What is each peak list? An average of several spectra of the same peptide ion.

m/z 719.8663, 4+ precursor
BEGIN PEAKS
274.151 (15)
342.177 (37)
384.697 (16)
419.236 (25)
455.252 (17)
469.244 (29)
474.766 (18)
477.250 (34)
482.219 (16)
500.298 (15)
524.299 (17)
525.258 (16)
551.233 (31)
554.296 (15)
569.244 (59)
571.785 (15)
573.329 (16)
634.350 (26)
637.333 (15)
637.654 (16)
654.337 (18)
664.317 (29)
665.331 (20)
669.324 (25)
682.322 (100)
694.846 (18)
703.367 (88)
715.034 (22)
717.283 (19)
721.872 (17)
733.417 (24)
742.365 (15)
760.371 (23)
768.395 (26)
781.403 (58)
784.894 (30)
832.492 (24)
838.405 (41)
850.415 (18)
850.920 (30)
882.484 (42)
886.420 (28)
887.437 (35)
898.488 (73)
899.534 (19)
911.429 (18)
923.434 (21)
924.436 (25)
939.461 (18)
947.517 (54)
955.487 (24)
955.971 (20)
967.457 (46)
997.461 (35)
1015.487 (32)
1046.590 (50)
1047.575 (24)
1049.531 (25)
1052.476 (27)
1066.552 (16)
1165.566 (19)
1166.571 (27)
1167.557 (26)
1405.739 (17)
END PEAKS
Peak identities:
y4+: 554.296
y5+ +D: 669.324
y6+ +V: 768.395
y6++: 384.697
y9+ +NAL: 1066.552
y12+ +PEI: 1405.739
y12++: 703.367
y12+++: 469.244
y14++ +MY: 850.415
y16++ +PI: 955.487
y16+++: 637.333
b4+: 482.219
b5+ +S: 569.244
b6+ +L: 682.322
b7+ +V: 781.403
b8+ +G: 838.405
b9+ +E: 967.457
b14++: 784.894
y9-NH3+: 1049.531
y9-NH3++: 525.258
y12-NH3++: 694.846
b5-H2O+: 551.233
b6-H2O+: 664.317
a6+: 654.337
a9+: 939.461
internal PIM: 342.177
b6-H2O+ 13C: 665.331
y14++ 13C: 850.920
What it could be:
1. HC[Carbamidomethyl]ALSLVGEPIMYPEINALVDELHR | 99%
Modified residues: carbamidomethylation on C2
Calculated mass: 2875.4361 Da

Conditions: The specimen is from Zea mays. The technique used to fragment the peptides was CID.